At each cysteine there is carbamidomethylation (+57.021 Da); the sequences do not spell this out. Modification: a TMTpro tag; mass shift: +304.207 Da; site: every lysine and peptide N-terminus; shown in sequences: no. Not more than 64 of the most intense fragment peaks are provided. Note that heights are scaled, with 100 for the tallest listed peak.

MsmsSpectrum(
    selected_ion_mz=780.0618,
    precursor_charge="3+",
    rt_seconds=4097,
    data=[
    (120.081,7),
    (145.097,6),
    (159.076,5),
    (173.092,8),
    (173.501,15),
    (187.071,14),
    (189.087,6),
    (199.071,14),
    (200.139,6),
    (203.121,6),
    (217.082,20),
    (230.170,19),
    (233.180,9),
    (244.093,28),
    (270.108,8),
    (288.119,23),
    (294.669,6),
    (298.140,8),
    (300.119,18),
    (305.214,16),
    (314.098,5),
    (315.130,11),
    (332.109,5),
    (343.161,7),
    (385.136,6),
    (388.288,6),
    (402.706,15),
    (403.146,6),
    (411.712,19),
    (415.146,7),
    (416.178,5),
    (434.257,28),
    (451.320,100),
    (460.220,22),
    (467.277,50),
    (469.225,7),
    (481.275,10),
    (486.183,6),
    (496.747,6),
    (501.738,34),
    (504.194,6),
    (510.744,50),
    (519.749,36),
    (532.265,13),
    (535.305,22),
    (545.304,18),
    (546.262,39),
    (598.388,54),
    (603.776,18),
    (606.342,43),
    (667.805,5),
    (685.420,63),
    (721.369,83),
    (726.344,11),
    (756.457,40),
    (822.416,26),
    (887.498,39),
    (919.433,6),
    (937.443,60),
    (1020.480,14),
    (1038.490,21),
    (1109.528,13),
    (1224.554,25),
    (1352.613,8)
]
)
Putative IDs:
* ETADTDTADQVMASFK, probability 0.99
Modified residues: only the fixed ones
Elemental formula: C87[13C]14H162N20[15N]4O36S
Mass error: -0.8 ppm
Intensity explained: 64%
Cleavages seen: 15 of 15
Observed mass: 2337.164 Da
Stretches of unproven order: none
Fragment matches: 120.08 -> Imm-F; 145.10 -> int(TA-CO); 159.08 -> int(AS); 173.09 -> int(TA); 187.07 -> int(AD); 189.09 -> int(DT-CO); 199.07 -> int(DT-H2O); 217.08 -> int(DT); 244.09 -> int(DQ); 270.11 -> int(TAD-H2O); 288.12 -> int(TAD); 305.21 -> tag ion; 314.10 -> int(DTD-H2O); 315.13 -> int(ADQ); 332.11 -> int(DTD); 343.16 -> int(DQV); 403.15 -> int(ADTD); 416.18 -> int(TADQ); 434.26 -> b1+; 451.32 -> y1+; 535.31 -> b2+; 598.39 -> y2+; 606.34 -> b3+; 685.42 -> y3+; 721.37 -> b4+; 756.46 -> y4+; 822.42 -> b5+; 887.50 -> y5+; 919.43 -> b6-H2O+; 937.44 -> b6+; 1020.48 -> b7-H2O+; 1038.49 -> b7+; 1109.53 -> b8+; 1224.55 -> b9+; 1352.61 -> b10+

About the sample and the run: Organism of origin: Rattus norvegicus. Experimental condition: material: whole brain. The proteins had been digested by trypsin. Mass spectrometer: Orbitrap Fusion. Fragmentation method: HCD.